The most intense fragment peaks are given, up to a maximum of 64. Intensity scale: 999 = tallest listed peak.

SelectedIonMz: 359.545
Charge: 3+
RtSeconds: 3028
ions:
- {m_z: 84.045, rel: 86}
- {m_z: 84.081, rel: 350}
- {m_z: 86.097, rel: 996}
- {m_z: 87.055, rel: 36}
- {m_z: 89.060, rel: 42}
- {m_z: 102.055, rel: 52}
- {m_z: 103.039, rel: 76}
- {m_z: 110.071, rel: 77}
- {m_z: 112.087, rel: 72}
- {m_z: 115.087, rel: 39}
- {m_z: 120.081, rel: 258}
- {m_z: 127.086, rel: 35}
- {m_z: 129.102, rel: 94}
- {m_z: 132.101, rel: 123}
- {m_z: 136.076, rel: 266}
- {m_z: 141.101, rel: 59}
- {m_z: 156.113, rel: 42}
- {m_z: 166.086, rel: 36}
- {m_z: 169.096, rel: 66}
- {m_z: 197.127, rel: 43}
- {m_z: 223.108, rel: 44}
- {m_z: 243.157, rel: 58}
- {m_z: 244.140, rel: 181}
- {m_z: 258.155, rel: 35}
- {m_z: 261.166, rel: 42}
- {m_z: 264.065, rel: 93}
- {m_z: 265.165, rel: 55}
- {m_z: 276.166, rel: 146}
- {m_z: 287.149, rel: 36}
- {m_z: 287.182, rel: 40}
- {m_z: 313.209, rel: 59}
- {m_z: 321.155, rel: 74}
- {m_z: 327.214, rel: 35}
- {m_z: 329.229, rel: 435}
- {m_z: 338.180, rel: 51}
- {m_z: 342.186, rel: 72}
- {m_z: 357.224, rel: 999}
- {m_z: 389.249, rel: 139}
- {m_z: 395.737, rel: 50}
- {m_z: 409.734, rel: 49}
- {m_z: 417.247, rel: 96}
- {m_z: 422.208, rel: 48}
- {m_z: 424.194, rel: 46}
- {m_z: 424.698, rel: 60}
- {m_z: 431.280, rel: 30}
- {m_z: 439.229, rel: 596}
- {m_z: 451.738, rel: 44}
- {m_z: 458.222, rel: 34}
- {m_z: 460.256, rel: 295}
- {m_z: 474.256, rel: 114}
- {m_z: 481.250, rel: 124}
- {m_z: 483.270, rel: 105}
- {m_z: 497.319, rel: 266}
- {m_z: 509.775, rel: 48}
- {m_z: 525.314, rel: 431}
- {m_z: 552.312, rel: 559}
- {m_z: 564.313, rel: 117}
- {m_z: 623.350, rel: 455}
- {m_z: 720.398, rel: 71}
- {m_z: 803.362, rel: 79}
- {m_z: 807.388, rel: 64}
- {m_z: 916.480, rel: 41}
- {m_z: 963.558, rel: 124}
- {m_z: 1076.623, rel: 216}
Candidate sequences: {"RSIPAITRY": "high"}
PTMs: none; Calculated monoisotopic mass: 1075.6138 Da; Bond coverage: 6 of 8; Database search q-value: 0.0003; Organism: Homo sapiens; Measured neutral mass: 1075.613 Da
Ions assigned: 86.097 -> imm. L/I | 112.087 -> imm. R-NH3 | 136.076 -> imm. Y | 141.101 -> internal PA-CO | 169.096 -> internal PA | 244.140 -> b2 | 258.155 -> internal TR | 321.155 -> y2-NH3 | 329.229 -> a3 | 338.180 -> y2 | 357.224 -> b3 | 417.247 -> y7++ | 439.229 -> y3 | 497.319 -> a5 | 525.314 -> b5 | 552.312 -> y4 | 623.350 -> y5 | 720.398 -> y6 | 1076.623 -> p

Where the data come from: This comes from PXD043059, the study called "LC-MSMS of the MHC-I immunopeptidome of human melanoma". This sample is of Homo sapiens origin. Experimental condition: extract: MHC class I immunoprecipitated peptides. No protease was used to prepare these peptides. Instrument for these spectra: orbitrap.